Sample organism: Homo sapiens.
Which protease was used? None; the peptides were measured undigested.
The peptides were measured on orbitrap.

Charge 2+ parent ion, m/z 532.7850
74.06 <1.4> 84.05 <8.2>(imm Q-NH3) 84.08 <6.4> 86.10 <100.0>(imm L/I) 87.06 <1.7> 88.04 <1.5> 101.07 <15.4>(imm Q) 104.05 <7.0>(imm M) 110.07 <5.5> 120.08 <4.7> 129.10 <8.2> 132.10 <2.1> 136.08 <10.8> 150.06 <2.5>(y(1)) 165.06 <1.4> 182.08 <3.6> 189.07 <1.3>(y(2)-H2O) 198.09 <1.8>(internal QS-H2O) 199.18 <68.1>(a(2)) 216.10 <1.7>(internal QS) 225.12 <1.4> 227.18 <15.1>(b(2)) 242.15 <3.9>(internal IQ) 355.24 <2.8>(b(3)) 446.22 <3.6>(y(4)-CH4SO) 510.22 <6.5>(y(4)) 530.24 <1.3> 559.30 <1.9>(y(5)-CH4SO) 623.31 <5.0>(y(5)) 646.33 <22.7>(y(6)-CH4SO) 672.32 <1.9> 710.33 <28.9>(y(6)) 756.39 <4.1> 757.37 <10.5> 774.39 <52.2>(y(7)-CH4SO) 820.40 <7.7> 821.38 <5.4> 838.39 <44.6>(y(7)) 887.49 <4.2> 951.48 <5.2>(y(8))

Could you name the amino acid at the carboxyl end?
Methionine, i.e. M.

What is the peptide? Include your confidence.
1. IIQSIRM(+15.99)GM, probability 99%

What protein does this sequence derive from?
Stress-associated endoplasmic reticulum protein 1 (SERP1, Q9Y6X1), residues 58 to 66; number of other genes with the same peptide: 1.

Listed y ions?
y1, y4, y5, y6, y7 and y8.

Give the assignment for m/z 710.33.
m/z 710.33 = y(6); the last 6 residues (SIRMGM), charge 1+.

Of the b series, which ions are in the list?
b2 and b3.